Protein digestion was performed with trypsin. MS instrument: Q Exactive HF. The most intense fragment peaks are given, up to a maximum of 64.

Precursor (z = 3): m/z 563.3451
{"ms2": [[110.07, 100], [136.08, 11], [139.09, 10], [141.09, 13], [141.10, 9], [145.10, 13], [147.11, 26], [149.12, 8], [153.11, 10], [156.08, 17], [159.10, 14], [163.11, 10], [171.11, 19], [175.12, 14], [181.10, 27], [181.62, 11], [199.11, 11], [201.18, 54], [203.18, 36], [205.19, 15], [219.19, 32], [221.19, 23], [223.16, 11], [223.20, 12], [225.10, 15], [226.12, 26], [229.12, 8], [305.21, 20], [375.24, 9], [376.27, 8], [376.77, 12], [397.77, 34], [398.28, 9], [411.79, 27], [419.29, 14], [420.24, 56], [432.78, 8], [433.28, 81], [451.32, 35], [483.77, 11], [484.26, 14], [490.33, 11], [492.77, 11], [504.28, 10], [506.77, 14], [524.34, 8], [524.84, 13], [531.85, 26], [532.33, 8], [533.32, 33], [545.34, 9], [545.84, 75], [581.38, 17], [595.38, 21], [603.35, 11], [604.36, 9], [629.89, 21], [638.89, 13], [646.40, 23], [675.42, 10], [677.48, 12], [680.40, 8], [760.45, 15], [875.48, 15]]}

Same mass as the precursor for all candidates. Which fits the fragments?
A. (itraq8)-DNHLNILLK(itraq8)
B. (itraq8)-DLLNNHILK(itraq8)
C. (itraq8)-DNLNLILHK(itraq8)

Answer: B

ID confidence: 95%
Ion assignments:
  110.07 immonium H
  305.21 intact tag
  420.24 b1
  451.32 y1
  533.32 b2
  646.40 b3
  677.48 y3
  760.45 b4